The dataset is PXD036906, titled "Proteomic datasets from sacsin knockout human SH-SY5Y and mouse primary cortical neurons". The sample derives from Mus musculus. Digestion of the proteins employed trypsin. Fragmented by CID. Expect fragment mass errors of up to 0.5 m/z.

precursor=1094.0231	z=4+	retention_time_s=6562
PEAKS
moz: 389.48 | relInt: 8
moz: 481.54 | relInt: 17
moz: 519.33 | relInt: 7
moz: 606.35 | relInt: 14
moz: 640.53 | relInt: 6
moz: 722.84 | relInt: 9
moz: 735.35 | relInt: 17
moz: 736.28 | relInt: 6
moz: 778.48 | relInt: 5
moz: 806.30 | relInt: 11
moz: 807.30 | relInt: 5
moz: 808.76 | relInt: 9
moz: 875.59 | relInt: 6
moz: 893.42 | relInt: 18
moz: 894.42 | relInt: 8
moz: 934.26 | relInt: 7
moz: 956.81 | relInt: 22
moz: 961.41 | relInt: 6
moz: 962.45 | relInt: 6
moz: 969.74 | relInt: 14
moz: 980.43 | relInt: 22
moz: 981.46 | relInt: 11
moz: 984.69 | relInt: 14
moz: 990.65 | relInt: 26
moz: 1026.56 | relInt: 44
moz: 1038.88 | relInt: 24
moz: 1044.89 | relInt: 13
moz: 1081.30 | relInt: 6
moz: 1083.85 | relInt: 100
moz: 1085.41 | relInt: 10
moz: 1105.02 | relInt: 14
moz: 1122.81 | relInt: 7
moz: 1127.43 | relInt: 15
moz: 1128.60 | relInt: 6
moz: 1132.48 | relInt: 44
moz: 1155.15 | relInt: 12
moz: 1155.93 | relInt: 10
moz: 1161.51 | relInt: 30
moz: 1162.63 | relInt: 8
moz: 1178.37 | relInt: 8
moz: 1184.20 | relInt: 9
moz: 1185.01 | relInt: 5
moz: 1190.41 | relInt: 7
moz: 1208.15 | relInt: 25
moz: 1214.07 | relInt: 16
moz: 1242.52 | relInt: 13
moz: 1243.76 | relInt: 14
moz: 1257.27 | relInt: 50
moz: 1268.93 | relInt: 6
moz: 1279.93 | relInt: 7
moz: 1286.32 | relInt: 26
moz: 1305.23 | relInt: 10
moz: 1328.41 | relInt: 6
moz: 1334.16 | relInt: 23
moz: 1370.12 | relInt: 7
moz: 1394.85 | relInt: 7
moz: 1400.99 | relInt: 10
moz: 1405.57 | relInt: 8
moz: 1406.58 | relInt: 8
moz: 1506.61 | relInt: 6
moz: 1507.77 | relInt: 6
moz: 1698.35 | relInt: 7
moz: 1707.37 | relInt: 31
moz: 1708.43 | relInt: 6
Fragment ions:
| m/z | ion |
|---|---|
| 389.48 | b5 2+ |
| 481.54 | b7 2+ |
| 519.33 | y5 |
| 606.35 | y6 |
| 640.53 | b4 |
| 722.84 | b19 3+ |
| 735.35 | y7 |
| 736.28 | y7 13C |
| 806.30 | y8 |
| 807.30 | y8 13C |
| 808.76 | b21 3+ or b14 2+ |
| 893.42 | y9 |
| 894.42 | y9 13C |
| 934.26 | b16 2+ |
| 956.81 | b25 3+ |
| 961.41 | b7 |
| 969.74 | b17 2+ |
| 980.43 | y10 |
| 981.46 | y10 13C |
| 1026.56 | b18 2+ |
| 1083.85 | b19 2+ |
| 1127.43 | y11 |
| 1128.60 | y11 13C |
| 1242.52 | y12 |
| 1268.93 | b22 2+ |
| 1405.57 | y13 |
| 1406.58 | y13 13C |
| 1506.61 | y14 |
| 1507.77 | y14 13C |
ID: (+229.16)-AEPLHLAPGADDLSHLALDPC(+57.02)LSDETYDFSSAESGSSLR (firm)
Modified residues: a TMT 6/10/11-plex tag on the N-terminus and carbamidomethylation on C21 | Explained intensity: 46% | Cleavages seen: 18 of 38 | Organism: Mus musculus